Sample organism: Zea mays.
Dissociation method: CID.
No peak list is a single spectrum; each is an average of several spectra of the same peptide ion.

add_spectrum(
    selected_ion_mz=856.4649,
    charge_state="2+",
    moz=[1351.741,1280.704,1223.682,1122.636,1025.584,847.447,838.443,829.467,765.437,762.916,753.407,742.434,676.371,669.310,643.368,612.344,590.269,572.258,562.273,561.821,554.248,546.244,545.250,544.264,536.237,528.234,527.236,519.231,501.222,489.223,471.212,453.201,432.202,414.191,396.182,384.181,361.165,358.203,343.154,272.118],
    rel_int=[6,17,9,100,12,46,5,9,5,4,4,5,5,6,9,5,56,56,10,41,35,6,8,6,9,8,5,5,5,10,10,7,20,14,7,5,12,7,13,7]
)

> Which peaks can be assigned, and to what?
  358.203 y3 +NPK
  643.368 y6 +ATI
  742.434 y7 +V
  829.467 y8 +S
  1025.584 y10 +PV
  1122.636 y11 +P
  561.821 y11^2+
  1223.682 y12 +T
  612.344 y12^2+
  1280.704 y13 +G
  1351.741 y14 +A
  676.371 y14^2+
  361.165 b4
  432.202 b5 +A
  489.223 b6 +G
  590.269 b7 +T
  753.407 y16-H2O^2+
  272.118 b3-H2O
  343.154 b4-H2O
  414.191 b5-H2O
  471.212 b6-H2O
  572.258 b7-H2O
  669.310 b8-H2O
  562.273 a7
  847.447 parent-H2O^2+

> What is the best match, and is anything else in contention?
* STTAAGTPPVSVATINPK (prob. 99%)